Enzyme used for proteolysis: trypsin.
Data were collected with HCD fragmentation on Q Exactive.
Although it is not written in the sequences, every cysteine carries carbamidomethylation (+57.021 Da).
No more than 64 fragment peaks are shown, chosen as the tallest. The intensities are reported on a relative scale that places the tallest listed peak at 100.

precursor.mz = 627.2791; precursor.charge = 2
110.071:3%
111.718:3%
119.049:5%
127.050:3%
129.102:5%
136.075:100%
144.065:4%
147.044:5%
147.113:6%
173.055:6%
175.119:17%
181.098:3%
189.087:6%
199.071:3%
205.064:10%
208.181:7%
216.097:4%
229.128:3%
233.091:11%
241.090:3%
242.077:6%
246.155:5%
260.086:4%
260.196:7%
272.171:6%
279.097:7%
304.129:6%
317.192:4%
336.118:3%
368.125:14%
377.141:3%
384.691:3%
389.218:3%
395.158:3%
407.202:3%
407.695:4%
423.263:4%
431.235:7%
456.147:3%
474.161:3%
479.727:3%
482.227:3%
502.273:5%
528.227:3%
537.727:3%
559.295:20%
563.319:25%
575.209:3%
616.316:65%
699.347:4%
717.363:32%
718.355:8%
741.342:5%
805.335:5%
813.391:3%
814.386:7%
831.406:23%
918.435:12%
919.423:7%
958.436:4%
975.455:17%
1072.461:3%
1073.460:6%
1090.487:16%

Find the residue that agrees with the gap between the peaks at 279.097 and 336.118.
The gap is 57.021, which matches glycine (G), residue mass 57.021.

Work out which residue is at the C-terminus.
Arginine (R)

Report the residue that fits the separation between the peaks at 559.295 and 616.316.
It works out to 57.021, which fits glycine (G) (residue mass 57.021).

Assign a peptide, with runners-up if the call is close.
YN(+0.98)GSNTGGANAAR (confidence 99%)

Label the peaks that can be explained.
175.119 y1 +R
246.155 y2 +A
317.192 y3 +A
431.235 y4 +N
502.273 y5 +A
559.295 y6 +G
616.316 y7 +G
717.363 y8 +T
831.406 y9 +N
918.435 y10 +S
975.455 y11 +G
1090.487 y12 +N(+0.98)
279.097 b2 +YN(+0.98)
336.118 b3 +G
229.128 y2-NH3
699.347 y8-H2O
813.391 y9-H2O
814.386 y9-NH3
407.202 y9-H2O 2+
407.695 y9-NH3 2+
958.436 y11-NH3
1073.460 y12-NH3
173.055 internal N(+0.98)G
216.097 internal NT
242.077 internal N(+0.98)GS-H2O
260.086 internal N(+0.98)GS
136.075 Imm-Y

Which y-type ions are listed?
y1, y2, y3, y4, y5, y6, y7, y8, y9, y10, y11 and y12.

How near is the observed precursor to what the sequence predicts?
+0.3 ppm, based on a calculated m/z of 627.2789.

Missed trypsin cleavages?
Zero.